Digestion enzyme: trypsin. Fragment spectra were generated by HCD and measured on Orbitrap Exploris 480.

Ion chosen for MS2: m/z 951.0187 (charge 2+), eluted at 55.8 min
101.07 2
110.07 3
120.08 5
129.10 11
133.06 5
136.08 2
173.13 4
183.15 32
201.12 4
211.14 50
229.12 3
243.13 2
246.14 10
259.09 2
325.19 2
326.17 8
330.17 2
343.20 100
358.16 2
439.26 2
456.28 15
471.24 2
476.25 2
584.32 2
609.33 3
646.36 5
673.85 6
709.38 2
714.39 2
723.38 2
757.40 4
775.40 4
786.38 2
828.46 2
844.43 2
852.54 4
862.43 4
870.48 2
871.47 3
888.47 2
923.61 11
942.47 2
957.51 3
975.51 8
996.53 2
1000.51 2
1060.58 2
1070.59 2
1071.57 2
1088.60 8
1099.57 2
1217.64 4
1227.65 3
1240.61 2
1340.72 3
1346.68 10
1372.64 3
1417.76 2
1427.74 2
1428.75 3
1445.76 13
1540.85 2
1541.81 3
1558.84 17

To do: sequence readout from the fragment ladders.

The precursor is at m/z 951.0187, its charge is 2+, and its neutral mass is 1900.023 Da.

y ladder, read from the C-terminal end, beginning with water plus a proton (19.018):
y1 133.06: +114.04 = N
y2 246.14: +113.08 = L/I
y3 343.20: +97.06 = P
y4 456.28: +113.08 = L/I
Whole peptide (MH+) minus the last y ion: 1444.75 = a gap of unknown composition

The b series is read from the N-terminus and starts from a proton (1.007):
b? 476.25: +475.24 = a gap of unknown composition
b? 646.36: +170.11 = a mass that would fit A + V, or G + L/I
b? 775.40: +129.04 = E
b? 862.43: +87.03 = S
b? 975.51: +113.08 = L/I
b? 1088.60: +113.09 = L/I
b? 1217.64: +129.04 = E
b? 1346.68: +129.04 = E
b? 1445.76: +99.08 = V
b? 1558.84: +113.08 = L/I
From the final b ion to the full peptide (MH+, water subtracted): 324.18 = a gap of unknown composition

These steps get as far as [gap 475.24][gap 170.11]ESLLEEVLPLN, leaving the gaps open. L stands for leucine or isoleucine, which have the same mass.

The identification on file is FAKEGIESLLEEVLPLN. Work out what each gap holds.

475.24 = FAKE (calculated 475.243)
170.11 = GI (calculated 170.106)
Its calculated mass is 1900.019 Da, and the precursor gives 1900.023.

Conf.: 99%
Peak identities:
133.06 y1
246.14 y2
343.20 y3
456.28 y4
476.25 b4
646.36 b6
775.40 b7
862.43 b8
975.51 b9
1088.60 b10
1217.64 b11
609.33 b11++
1346.68 b12
673.85 b12++
1445.76 b13
723.38 b13++
1558.84 b14
828.46 b15++
229.12 y2-NH3
325.19 y3-H2O
326.17 y3-NH3
439.26 y4-NH3
844.43 b8-H2O
957.51 b9-H2O
1070.59 b10-H2O
1071.57 b10-NH3
1427.74 b13-H2O
1540.85 b14-H2O
1541.81 b14-NH3
1417.76 a13
173.13 internal-SL-CO
183.15 internal-LP-CO
201.12 internal-SL
211.14 internal-LP
243.13 internal-IE
259.09 internal-EE
330.17 internal-IES
358.16 internal-EEV
471.24 internal-LEEV
120.08 Imm-F
1428.75 b13-H2O M+1